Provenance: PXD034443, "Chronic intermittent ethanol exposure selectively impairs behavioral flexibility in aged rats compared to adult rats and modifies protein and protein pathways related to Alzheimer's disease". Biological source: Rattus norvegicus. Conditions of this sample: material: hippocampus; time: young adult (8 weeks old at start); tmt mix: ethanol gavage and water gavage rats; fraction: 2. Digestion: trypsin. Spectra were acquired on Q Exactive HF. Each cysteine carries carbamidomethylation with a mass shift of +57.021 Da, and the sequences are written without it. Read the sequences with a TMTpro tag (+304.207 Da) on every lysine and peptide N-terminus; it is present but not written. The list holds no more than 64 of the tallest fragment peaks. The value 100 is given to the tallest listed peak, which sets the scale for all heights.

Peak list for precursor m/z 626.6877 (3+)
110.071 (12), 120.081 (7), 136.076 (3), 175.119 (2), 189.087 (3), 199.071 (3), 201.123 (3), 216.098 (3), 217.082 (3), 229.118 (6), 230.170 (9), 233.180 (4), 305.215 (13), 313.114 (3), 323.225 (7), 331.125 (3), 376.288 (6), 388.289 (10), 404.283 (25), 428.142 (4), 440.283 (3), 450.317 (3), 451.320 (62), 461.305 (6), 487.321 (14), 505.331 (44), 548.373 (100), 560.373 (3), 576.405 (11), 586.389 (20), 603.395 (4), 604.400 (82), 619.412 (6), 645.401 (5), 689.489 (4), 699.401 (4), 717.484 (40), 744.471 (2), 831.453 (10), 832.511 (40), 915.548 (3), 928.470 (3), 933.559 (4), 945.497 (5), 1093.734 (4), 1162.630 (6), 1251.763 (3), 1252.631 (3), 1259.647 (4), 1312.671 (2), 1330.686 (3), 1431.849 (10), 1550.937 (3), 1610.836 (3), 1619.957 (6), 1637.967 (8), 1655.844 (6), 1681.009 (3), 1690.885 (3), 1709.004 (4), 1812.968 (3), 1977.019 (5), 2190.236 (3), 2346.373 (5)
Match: VTVLDTNDN[-17.0265]APK
Confidence: probable, 90%
Modifications: ammonia loss on N9
Monoisotopic mass: 1877.0391 Da
Explained intensity: 78%
Bond coverage: 11 of 11
Fragment ions:
| m/z | ion |
|---|---|
| 189.087 | int DT-CO |
| 199.071 | int DT-H2O |
| 201.123 | int TV |
| 216.098 | int TN |
| 217.082 | int DT |
| 229.118 | int LD |
| 305.215 | whole tag |
| 313.114 | int DTN-H2O |
| 331.125 | int DTN |
| 376.288 | a1 |
| 404.283 | b1 |
| 428.142 | int TNDN[-17.0265] |
| 451.320 | y1 |
| 487.321 | b2-H2O |
| 505.331 | b2 |
| 548.373 | y2 |
| 576.405 | a3 |
| 586.389 | b3-H2O |
| 604.400 | b3 |
| 619.412 | y3 |
| 689.489 | a4 |
| 699.401 | y4-NH3 |
| 717.484 | b4 |
| 831.453 | y5 |
| 832.511 | b5 |
| 915.548 | b6-H2O |
| 928.470 | y6-NH3 |
| 933.559 | b6 |
| 945.497 | y6 |
| 1162.630 | b8 |
| 1259.647 | b9 |
| 1312.671 | b10-H2O |
| 1330.686 | b10 |